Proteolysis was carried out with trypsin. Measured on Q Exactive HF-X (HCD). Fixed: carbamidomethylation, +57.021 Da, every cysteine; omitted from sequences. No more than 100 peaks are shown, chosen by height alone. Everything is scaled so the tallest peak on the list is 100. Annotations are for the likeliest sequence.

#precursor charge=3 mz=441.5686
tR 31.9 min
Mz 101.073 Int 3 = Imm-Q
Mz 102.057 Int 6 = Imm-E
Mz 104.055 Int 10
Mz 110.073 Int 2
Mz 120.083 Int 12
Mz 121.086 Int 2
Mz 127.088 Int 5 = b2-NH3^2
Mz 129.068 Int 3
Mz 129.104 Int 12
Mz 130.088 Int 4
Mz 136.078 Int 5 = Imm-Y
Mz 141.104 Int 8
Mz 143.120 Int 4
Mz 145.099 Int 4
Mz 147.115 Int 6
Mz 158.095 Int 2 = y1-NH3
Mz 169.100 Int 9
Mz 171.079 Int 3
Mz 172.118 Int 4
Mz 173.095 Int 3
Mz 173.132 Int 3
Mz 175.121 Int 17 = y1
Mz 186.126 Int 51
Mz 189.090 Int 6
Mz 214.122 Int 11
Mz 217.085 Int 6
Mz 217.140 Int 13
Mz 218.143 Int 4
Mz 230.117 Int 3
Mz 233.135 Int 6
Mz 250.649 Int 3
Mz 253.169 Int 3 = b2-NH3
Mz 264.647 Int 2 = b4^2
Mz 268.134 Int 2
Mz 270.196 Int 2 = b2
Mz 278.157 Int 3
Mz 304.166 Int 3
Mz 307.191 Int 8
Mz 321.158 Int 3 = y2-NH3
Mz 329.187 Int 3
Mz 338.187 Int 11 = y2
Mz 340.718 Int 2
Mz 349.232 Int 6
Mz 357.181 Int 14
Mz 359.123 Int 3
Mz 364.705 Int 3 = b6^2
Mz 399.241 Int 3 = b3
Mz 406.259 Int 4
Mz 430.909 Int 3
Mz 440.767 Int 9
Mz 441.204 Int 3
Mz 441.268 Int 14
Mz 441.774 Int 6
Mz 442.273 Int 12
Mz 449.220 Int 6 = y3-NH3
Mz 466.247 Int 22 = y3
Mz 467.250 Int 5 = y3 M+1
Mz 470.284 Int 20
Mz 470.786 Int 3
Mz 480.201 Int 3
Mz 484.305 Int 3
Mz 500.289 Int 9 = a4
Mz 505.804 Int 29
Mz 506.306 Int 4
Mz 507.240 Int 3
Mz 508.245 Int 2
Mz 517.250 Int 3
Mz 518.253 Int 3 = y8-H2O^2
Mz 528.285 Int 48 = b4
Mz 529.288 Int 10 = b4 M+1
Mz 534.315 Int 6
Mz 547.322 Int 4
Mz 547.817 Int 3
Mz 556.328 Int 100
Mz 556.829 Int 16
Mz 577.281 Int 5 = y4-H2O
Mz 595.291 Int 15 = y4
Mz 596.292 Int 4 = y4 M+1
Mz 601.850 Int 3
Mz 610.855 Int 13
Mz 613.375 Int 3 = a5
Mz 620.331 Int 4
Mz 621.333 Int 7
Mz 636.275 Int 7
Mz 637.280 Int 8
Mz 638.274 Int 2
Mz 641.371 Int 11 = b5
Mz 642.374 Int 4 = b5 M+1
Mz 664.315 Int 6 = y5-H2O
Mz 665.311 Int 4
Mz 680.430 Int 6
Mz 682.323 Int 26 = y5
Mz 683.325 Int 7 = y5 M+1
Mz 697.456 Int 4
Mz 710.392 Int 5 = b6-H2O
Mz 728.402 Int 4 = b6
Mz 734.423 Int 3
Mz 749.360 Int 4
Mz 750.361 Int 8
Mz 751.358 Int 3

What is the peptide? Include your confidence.
LREEISEQYR - 0.99